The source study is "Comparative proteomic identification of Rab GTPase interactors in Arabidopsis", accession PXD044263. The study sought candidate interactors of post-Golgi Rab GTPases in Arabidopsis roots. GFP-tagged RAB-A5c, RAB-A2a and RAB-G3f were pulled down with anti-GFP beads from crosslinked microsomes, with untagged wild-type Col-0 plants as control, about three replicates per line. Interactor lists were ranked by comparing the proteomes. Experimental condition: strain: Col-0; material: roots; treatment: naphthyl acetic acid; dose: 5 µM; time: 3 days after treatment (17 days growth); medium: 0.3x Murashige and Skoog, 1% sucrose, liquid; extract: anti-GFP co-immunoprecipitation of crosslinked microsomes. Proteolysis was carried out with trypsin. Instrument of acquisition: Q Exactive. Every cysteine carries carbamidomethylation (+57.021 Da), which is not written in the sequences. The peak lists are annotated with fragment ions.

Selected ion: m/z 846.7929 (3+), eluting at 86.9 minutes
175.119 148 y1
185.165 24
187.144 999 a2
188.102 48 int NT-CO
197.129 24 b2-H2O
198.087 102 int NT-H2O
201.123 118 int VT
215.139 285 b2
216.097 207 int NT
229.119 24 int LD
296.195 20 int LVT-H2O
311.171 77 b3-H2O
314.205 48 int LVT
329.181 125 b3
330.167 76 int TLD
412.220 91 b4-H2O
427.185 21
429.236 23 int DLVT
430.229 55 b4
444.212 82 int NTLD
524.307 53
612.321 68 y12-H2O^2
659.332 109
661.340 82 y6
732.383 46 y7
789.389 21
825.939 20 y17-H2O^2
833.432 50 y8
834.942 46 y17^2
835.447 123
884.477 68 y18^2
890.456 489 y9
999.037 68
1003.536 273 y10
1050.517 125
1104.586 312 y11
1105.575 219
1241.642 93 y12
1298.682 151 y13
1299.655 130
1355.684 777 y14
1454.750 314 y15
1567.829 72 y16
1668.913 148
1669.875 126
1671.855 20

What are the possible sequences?
TLNTLDLVTLVGGHTIGTAGCGLVR (99%)